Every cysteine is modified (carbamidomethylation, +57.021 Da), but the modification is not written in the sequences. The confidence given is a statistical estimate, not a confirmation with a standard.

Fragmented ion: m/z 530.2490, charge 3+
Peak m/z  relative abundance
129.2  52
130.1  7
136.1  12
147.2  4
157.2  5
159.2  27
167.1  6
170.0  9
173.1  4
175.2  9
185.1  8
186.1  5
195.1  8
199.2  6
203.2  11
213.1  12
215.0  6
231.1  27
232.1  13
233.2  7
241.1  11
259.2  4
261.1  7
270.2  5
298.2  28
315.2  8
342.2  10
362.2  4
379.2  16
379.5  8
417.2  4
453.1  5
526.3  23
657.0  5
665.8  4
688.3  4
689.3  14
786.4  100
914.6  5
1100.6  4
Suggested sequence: EETEWKPYFFGR - 99%
Mods: none
Molecular formula: C76H101N17O21
Monoisotopic mass: 1587.7358 Da
Intensity explained: 57%
Cleavages seen: 9 of 11
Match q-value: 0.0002
Neutral mass: 1587.725 Da
Assigned peaks: 786.4 (y6) | 159.2 (imm(W)) | 231.1 (a2) | 526.3 (y4) | 379.2 (y3) | 689.3 (y5) | 232.1 (y2) | 136.1 (imm(Y)) | 241.1 (b2-H2O) | 342.2 (b3-H2O) | 175.2 (y1) | 157.2 (y1-H2O) | 914.6 (y7) | 1100.6 (y8) | 259.2 (b2) | 362.2 (y3-NH3) | 665.8 (y10++)

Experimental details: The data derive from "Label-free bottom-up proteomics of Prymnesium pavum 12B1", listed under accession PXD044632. Sample origin: Prymnesium parvum. Lyophilized cells lysed in urea/SDS buffer, sonicated, reduced (DTT), alkylated (IAA), trypsin digested; nanoLC C18 (150 mm) 183-min gradient, Orbitrap Fusion positive mode, data-dependent HCD with ion-trap MS2. The digest was prepared with trypsin. Measured on Orbitrap Fusion (HCD). Fragments were measured at unit resolution, so match them within 0.5 m/z.